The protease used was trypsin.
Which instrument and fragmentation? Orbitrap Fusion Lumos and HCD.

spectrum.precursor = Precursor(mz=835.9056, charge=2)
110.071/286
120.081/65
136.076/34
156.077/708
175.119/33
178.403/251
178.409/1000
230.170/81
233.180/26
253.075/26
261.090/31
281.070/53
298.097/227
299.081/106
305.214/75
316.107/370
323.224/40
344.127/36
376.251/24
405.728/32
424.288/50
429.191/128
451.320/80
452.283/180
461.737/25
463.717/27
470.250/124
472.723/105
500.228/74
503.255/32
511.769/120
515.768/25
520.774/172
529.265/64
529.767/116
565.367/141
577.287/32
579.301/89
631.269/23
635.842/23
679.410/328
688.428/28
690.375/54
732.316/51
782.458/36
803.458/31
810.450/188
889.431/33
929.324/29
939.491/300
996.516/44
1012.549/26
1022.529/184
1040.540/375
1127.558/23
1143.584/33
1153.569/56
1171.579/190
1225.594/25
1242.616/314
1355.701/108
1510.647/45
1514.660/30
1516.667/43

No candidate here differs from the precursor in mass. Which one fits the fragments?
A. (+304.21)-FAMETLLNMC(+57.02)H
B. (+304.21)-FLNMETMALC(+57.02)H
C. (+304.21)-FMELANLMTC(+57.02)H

Pick B, (+304.21)-FLNMETMALC(+57.02)H. Matched b and y fragment ions: 4 for A, 15 for B and 4 for C.

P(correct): 0.99
Ion assignments:
ion	m/z
immonium H	110.071
immonium F	120.081
y1	156.077
int(ME)	261.090
y2-H2O	298.097
cleaved tag	305.214
y2	316.107
a1	424.288
y3	429.191
b1	452.283
y4	500.228
b2	565.367
y5	631.269
b3	679.410
y6	732.316
a4	782.458
b4	810.450
b5	939.491
a6	1012.549
b6-H2O	1022.529
b6	1040.540
a7	1143.584
b7-H2O	1153.569
b7	1171.579
b8-NH3	1225.594
b8	1242.616
b9	1355.701